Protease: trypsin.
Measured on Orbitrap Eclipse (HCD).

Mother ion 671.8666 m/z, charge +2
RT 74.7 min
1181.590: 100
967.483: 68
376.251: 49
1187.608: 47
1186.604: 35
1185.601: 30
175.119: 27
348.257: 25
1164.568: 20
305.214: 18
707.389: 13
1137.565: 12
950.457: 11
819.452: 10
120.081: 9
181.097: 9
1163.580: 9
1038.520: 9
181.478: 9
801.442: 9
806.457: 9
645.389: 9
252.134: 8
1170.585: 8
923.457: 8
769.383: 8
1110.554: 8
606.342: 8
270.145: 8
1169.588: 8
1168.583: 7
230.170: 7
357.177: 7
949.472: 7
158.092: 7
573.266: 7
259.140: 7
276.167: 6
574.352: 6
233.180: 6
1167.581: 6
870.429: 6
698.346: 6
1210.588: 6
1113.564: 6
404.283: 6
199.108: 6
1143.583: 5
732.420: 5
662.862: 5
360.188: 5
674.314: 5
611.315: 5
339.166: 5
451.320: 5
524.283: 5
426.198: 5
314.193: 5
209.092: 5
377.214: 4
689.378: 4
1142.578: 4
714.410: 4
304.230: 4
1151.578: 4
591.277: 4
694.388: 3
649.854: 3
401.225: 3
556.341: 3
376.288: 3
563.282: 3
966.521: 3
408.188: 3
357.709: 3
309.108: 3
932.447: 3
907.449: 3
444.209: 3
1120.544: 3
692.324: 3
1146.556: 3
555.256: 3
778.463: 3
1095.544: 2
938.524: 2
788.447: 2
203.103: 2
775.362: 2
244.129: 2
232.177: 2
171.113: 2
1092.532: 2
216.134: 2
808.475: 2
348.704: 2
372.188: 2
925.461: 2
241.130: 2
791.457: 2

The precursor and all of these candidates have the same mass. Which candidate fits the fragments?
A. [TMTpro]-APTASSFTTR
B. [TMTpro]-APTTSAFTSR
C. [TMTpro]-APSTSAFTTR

Candidate A.

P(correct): 0.99
Matched peaks: y9 (967.483), b1 (376.251), y1 (175.119), a1 (348.257), tag ion (305.214), y9-NH3 (950.457), b6 (819.452), immonium F (120.081), b6-H2O (801.442), b4 (645.389), internal PTA-H2O (252.134), y7 (769.383), internal PTA (270.145), internal PTAS (357.177), y9-H2O (949.472), y1-NH3 (158.092), y2-NH3 (259.140), y2 (276.167), b3 (574.352), y8 (870.429), y6 (698.346), b5 (732.420), prec-H2O++ (662.862), y3-NH3 (360.188), y5 (611.315), y4 (524.283), y3 (377.214), b5-H2O (714.410), internal PTASSF (591.277), b3-H2O (556.341), b7 (966.521), internal PTASS (444.209), a7 (938.524), a6 (791.457)